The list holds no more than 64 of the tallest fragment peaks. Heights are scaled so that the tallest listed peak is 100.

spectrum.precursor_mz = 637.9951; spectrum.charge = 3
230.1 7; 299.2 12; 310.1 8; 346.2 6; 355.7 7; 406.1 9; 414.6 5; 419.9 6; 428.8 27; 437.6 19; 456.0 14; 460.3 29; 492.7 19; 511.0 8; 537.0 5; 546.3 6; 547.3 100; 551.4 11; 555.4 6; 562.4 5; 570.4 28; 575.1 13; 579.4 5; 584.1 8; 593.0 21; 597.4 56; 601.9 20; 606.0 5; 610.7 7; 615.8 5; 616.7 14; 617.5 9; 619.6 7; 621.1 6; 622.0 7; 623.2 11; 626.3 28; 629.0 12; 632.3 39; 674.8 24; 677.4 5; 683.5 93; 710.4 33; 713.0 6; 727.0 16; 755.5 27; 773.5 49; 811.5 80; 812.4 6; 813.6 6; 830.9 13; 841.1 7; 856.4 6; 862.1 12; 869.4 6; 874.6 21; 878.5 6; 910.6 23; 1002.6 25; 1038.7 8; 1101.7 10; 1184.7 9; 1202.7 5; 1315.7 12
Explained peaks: y5 2+ at 299.2, y3 at 346.2, y6 2+ at 355.7, y8 2+ at 456.0, y4 at 460.3, b7-H2O 2+ at 492.7, y9-H2O 2+ at 511.0, b3 at 547.3, b8 2+ at 551.4, y10 2+ at 570.4, y5-H2O at 579.4, b9-H2O 2+ at 593.0, y5 at 597.4, b9 2+ at 601.9, p-H2O 3+ at 632.3, y12 2+ at 683.5, y6 at 710.4, b11 2+ at 727.0, b5-H2O at 755.5, b5 at 773.5, y7 at 811.5, y7 isotope at 812.4, b13 2+ at 841.1, b14 2+ at 869.4, b6 at 874.6, y8 at 910.6, b7 at 1002.6, y9 at 1038.7, b8 at 1101.7, b9-H2O at 1184.7, b9 at 1202.7, b10 at 1315.7
Candidate sequences:
1. (tmt)-TTDPETQVTLHNNGR: very strong, 99%
Mods: a TMT 6/10/11-plex tag on the N-terminus; Chemical formula: C76[13C]4H131N24[15N]O29; Error: -0.8 ppm; Matched intensity: 72%; Backbone bonds with an ion: 11 of 14; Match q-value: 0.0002; Protein: Platelet-derived growth factor receptor alpha (Pdgfra, P26618); Organism: Mus musculus; Order not shown by the fragments: T1-D3, P4-E5

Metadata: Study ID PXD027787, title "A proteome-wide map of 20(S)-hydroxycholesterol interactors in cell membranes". The sample originates from Mus musculus. Experimental condition: strain: NIH3T3; material: cell lysate; extract: biotinylated 20(S)-hydroxycholesterol probe pulldown; method: TMT10plex labelling, real-time search. Protease: trypsin. Which fragmentation method? CID. Expect fragment mass errors of up to 0.5 m/z.